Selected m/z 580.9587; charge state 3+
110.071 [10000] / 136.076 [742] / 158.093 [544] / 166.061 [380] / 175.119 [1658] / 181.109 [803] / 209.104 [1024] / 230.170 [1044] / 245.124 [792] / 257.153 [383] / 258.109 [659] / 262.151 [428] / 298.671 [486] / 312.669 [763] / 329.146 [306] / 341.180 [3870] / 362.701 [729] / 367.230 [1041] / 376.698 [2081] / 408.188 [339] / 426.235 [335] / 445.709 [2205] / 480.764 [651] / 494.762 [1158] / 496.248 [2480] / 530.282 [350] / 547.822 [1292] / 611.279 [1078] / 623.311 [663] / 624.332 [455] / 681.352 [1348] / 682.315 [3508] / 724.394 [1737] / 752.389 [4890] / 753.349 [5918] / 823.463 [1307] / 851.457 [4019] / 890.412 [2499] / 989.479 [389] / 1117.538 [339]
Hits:
#1 (tmt)-HEQGAVHAADAYSR [secure, 99%]
PTMs: a TMT 6/10/11-plex tag on the N-terminus | Error: +0.0 ppm | Bond coverage: 11 of 13 | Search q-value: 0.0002 | Precursor neutral mass: 1739.854 Da
Fragment matches:
110.07: Imm-H
136.08: Imm-Y
158.09: y1-NH3
175.12: y1
181.11: HA-CO internal
209.10: HA internal
230.17: cleaved tag
245.12: y2-NH3
258.11: EQ internal
262.15: y2
312.67: b3^2
329.15: AADA internal
341.18: b4^2
367.23: b1
376.70: b5^2
408.19: y3-NH3
426.24: b6^2
445.71: y8^2
494.76: b7^2
496.25: y4
530.28: b8^2
611.28: y5
623.31: b10^2
624.33: b3
681.35: b4
682.32: y6
724.39: a5
752.39: b5
753.35: y7
823.46: a6
851.46: b6
890.41: y8
989.48: y9
1117.54: y11

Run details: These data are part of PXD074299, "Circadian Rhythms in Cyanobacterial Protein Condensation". Source organism: Synechococcus elongatus PCC 7942 = FACHB-805. Conditions of this sample: strain: PCC 7942; time: dawn; extract: soluble supernatant fraction. The digestion used trypsin. Note that the data were acquired on Orbitrap Fusion Lumos with HCD fragmentation.